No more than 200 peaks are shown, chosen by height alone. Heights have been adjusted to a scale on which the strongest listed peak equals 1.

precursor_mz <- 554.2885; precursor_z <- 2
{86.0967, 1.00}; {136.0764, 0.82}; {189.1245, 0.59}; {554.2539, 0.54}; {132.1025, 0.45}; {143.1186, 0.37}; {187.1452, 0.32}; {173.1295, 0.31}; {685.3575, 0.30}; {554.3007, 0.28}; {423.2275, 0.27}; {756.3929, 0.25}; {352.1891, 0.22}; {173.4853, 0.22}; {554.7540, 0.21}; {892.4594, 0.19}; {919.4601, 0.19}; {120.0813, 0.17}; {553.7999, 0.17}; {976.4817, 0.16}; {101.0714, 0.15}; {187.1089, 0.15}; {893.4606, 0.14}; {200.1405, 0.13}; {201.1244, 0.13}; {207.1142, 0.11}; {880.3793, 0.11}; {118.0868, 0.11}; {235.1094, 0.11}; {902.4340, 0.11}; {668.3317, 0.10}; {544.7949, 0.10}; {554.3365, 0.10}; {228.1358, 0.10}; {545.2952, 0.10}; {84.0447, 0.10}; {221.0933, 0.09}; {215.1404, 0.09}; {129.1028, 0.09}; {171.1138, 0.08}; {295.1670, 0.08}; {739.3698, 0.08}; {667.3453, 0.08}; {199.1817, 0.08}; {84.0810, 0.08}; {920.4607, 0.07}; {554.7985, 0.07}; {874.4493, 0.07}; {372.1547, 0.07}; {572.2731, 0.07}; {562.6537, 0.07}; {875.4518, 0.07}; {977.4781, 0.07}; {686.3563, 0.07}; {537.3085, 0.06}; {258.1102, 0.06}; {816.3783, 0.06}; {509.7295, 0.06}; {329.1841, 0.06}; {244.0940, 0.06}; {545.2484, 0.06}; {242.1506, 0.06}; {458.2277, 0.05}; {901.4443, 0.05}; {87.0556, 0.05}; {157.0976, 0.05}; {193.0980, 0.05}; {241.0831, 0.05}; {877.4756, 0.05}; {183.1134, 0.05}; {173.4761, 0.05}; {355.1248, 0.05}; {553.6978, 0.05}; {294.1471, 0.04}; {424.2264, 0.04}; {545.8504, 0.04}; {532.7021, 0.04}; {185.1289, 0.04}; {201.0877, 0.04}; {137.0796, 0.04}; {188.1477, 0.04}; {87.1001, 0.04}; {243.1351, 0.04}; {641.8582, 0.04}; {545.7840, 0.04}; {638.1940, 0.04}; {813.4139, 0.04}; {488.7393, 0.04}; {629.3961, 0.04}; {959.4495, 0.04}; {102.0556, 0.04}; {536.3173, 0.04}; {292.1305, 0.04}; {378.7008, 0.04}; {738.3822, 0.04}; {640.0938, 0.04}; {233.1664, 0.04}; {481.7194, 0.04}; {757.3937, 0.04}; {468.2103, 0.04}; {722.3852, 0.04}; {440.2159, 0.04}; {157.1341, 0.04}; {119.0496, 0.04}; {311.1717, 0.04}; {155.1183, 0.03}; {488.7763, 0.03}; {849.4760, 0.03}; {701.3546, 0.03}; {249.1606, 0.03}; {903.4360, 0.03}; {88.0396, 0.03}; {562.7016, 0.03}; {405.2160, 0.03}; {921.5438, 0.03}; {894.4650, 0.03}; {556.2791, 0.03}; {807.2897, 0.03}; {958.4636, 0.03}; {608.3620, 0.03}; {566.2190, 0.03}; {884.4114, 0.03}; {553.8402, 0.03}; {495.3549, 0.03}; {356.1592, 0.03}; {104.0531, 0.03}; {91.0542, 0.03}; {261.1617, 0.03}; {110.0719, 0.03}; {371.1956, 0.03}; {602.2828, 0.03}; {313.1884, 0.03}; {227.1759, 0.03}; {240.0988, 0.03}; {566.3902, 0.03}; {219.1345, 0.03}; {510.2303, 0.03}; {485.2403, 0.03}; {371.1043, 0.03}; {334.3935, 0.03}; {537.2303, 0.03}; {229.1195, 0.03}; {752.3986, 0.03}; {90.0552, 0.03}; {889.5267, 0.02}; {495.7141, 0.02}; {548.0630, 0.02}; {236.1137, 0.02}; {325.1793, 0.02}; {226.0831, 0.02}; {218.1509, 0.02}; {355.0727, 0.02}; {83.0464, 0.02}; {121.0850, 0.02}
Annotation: 84.0447 -> imm E-H2O | 86.0967 -> imm L/I | 87.0556 -> imm N | 87.1001 -> imm L/I iso1 | 101.0714 -> imm Q | 102.0556 -> imm E | 132.1025 -> y1 | 136.0764 -> imm Y | 137.0796 -> imm Y iso1 | 157.1341 -> int IA-CO | 171.1138 -> y2-H2O | 173.1295 -> a2 | 183.1134 -> b2-H2O | 185.1289 -> int IA | 189.1245 -> y2 | 193.0980 -> int YG-CO | 200.1405 -> int NI-CO | 201.1244 -> b2 | 207.1142 -> int AY-CO | 221.0933 -> int YG | 226.0831 -> int EN-H2O | 228.1358 -> int NI | 235.1094 -> int AY | 236.1137 -> int AY iso1 | 240.0988 -> int QE-H2O | 242.1506 -> int LQ | 244.0940 -> int EN | 258.1102 -> int QE | 292.1305 -> int AYG | 311.1717 -> b3-H2O | 329.1841 -> b3 | 352.1891 -> y3 | 371.1956 -> int LQE | 372.1547 -> int QEN | 405.2160 -> y4-H2O | 423.2275 -> y4 | 440.2159 -> b4-H2O | 458.2277 -> b4 | 485.2403 -> int LQEN | 536.3173 -> y5 | 545.7840 -> precursor-NH3++ | 572.2731 -> b5 | 667.3453 -> b6-H2O | 668.3317 -> b6-NH3 | 685.3575 -> b6 | 686.3563 -> b6 iso1 | 738.3822 -> b7-H2O | 739.3698 -> b7-NH3 | 756.3929 -> b7 | 757.3937 -> b7 iso1 | 901.4443 -> b8-H2O | 902.4340 -> b8-NH3 | 903.4360 -> b8-NH3 iso1 | 919.4601 -> b8 | 920.4607 -> b8 iso1 | 958.4636 -> b9-H2O | 959.4495 -> b9-NH3 | 976.4817 -> b9 | 977.4781 -> b9 iso1
Possible sequences:
1. SLQENIAYGL, probability 0.99
Theoretical neutral mass: 1106.5608 Da
Explained intensity: 54%
Backbone bonds with an ion: 8 of 9
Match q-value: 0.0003
Protein: Antigen peptide transporter 1 (TAP1, Q03518)
Protein positions: 594-603
Organism: Homo sapiens
Measured neutral mass: 1106.562 Da

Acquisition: Biological source: Homo sapiens. Experimental condition: run type: fraction series; strain: SK-N-MC expressing HLA-A*02:01; material: cells; health: Ewing sarcoma; treatment: interferon gamma; dose: 100 IU/mL; time: 24 h; extract: HLA class I peptides (bb7.2 immunoprecipitation); fraction: 2. Protease digestion: not performed. The instrument in this experiment was Orbitrap Fusion; ions were fragmented by HCD.